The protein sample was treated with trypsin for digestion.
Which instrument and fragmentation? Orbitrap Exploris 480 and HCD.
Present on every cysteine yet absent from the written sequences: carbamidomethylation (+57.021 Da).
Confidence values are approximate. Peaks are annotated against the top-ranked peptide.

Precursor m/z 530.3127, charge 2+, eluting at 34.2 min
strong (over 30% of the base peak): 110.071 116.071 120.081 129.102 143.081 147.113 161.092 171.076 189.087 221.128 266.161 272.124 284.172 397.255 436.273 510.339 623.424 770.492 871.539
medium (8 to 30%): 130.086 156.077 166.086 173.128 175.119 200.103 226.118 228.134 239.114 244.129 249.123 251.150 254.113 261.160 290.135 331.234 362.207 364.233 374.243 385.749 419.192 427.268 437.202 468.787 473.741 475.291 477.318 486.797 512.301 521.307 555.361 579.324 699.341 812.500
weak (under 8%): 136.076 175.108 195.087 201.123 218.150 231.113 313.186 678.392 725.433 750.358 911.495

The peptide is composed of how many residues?
9 residues.

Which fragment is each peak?
y1 +K = 147.11, y2 +H = 284.17, y3 +I = 397.26, y4 +L = 510.34, y5 +I = 623.42, y6 +F = 770.49, y6++ = 385.75, y7 +T = 871.54, y7++ = 436.27, y8++ +T = 486.80, b2 +ST = 189.09, b3 +T = 290.14, b4 +F = 437.20, y1-H2O = 129.10, y1-NH3 = 130.09, y2-H2O = 266.16, y7-H2O++ = 427.27, b2-H2O = 171.08, b3-H2O = 272.12, b4-H2O = 419.19, a2 = 161.09, precursor-H2O++ = 521.31, internal-TF-CO = 221.13, internal-TF-H2O = 231.11, internal-TF = 249.12, internal-IH = 251.15, internal-FI = 261.16, internal-TFI = 362.21, internal-LIH = 364.23, internal-FIL = 374.24, internal-TFIL = 475.29, internal-ILIH = 477.32, imm(H) = 110.07, imm(F) = 120.08

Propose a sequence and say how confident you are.
1) STTFILIHK (confidence 0.99)

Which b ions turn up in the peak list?
b2, b3 and b4.

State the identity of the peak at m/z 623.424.
At m/z 623.424: y5, corresponding to the last 5 residues (ILIHK), charge 1+.